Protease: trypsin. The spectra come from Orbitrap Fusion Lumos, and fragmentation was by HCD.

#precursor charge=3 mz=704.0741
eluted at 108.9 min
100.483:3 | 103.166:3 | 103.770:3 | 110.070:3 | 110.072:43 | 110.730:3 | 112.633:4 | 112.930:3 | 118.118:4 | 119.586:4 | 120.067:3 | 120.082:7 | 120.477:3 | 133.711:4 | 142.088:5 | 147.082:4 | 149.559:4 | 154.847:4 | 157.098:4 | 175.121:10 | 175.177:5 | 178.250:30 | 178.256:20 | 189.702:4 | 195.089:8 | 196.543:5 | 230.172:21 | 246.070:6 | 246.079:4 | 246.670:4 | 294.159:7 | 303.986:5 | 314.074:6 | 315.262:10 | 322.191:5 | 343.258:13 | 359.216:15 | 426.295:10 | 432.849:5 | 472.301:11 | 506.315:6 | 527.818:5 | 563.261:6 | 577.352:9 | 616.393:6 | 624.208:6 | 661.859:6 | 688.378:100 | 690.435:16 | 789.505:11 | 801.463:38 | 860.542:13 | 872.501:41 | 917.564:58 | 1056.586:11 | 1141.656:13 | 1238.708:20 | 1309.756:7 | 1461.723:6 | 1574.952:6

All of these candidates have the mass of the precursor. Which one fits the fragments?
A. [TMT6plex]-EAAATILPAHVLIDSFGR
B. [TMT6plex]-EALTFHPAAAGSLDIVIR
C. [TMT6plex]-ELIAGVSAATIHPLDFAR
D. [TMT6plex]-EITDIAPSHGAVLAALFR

The answer is D.

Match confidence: 0.99
Assigned peaks: 175.121 is y1 | 322.191 is y2 | 506.315 is y4 | 577.352 is y5 | 690.435 is y6 | 789.505 is y7 | 860.542 is y8 | 917.564 is y9 | 527.818 is y10++ | 1141.656 is y11 | 1238.708 is y12 | 1309.756 is y13 | 359.216 is b1 | 472.301 is b2 | 688.378 is b4 | 801.463 is b5 | 872.501 is b6 | 1056.586 is b8 | 195.089 is int. HG | 110.072 is imm(H) | 120.082 is imm(F) | 230.172 is whole tag